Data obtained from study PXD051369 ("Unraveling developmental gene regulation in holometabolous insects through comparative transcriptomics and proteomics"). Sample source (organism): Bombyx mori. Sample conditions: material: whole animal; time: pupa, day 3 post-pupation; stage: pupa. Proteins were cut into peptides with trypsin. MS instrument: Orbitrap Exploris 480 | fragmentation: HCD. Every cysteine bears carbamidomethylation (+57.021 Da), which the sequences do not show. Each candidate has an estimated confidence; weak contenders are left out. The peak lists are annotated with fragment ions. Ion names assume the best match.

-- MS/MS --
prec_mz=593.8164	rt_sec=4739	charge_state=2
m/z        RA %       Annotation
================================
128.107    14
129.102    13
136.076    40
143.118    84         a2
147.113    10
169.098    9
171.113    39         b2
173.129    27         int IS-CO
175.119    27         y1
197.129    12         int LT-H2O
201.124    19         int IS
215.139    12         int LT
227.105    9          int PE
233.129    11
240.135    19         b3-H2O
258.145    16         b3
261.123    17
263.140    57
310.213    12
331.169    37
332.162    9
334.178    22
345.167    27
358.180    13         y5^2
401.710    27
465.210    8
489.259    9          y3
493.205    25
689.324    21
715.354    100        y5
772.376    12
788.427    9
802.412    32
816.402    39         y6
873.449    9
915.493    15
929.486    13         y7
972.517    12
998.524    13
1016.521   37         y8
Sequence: GISLTPEQWR (99%)
Formula: C53H83N15O16 | Monoisotopic mass: 1185.6142 Da | Precursor mass error: +3.4 ppm | Matched intensity: 51% | Bonds covered: 6 of 9 | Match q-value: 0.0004 | Measured neutral mass: 1185.618 Da | Order taken from the database: G1-I2, P6-E7, Q8-W9